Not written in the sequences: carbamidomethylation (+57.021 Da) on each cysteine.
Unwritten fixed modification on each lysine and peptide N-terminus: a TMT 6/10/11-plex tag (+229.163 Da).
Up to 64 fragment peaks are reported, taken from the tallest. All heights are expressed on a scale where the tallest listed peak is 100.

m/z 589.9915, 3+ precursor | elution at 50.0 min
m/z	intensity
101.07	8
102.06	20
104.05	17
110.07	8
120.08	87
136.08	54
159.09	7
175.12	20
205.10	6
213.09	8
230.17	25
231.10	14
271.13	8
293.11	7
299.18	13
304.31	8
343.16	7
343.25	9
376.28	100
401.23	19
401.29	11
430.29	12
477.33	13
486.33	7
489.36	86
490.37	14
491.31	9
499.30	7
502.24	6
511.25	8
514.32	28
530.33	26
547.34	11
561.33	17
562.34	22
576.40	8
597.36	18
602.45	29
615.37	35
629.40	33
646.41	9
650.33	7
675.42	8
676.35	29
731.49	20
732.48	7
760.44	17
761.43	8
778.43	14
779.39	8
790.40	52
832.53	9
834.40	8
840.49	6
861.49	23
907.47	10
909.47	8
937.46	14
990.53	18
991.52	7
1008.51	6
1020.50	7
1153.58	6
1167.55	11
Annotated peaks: 102.06 immonium E; 104.05 immonium M; 136.08 immonium Y; 175.12 y1; 230.17 whole tag; 401.23 b2; 401.29 y3; 486.33 a3; 514.32 b3; 530.33 y4; 597.36 b4-H2O; 615.37 b4; 629.40 y5; 760.44 y6; 778.43 b5; 861.49 y7; 907.47 b6; 990.53 y8; 1008.51 b7; 1153.58 y9
Proposed peptide: GNITYETMVEILR
Match confidence: 99%
Competing matches: n/a
PTMs: only the fixed ones | Explained intensity: 35% | Bond coverage: 10 of 12 | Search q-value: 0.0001 | Protein match: Secernin 3 (Scrn3, A0A0G2K189) | Protein positions: 250-262 | Protein's organism: Rattus norvegicus | Order not shown by the fragments: G1-N2

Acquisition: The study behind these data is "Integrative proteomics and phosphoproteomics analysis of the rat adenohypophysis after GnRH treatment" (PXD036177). Source species: Rattus norvegicus. Sample details: material: adenohypophysis; multiplexed conditions: negative control and GnRH (gonadorelin) treated. enzyme=trypsin. Fragmentation was carried out by HCD, with Q Exactive HF as the instrument.